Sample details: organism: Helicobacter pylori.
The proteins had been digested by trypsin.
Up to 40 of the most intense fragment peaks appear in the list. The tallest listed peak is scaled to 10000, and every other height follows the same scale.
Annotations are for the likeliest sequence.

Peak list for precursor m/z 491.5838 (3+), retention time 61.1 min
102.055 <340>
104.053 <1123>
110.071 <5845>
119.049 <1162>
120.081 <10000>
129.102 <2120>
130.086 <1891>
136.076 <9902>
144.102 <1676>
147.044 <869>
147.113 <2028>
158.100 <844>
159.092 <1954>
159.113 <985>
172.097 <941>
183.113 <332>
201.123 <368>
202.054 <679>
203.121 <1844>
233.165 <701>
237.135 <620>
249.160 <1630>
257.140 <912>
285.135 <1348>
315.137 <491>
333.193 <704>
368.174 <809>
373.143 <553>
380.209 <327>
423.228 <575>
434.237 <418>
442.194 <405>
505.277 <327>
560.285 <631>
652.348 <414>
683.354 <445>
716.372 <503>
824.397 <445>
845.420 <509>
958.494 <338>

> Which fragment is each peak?
102.055 = imm E; 104.053 = imm M; 110.071 = imm H; 120.081 = imm F; 129.102 = y1-H2O; 130.086 = y1-NH3; 147.113 = y1; 203.121 = a2; 237.135 = internal-VH; 257.140 = internal-HF-CO; 285.135 = internal-HF; 368.174 = b3; 423.228 = y3; 560.285 = y4; 716.372 = y6; 845.420 = y7; 958.494 = y8

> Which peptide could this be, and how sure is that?
MVHFLEGVHFEK
Match confidence: very strong

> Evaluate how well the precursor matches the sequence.
The computed m/z is 491.5833; the error is therefore +0.9 ppm.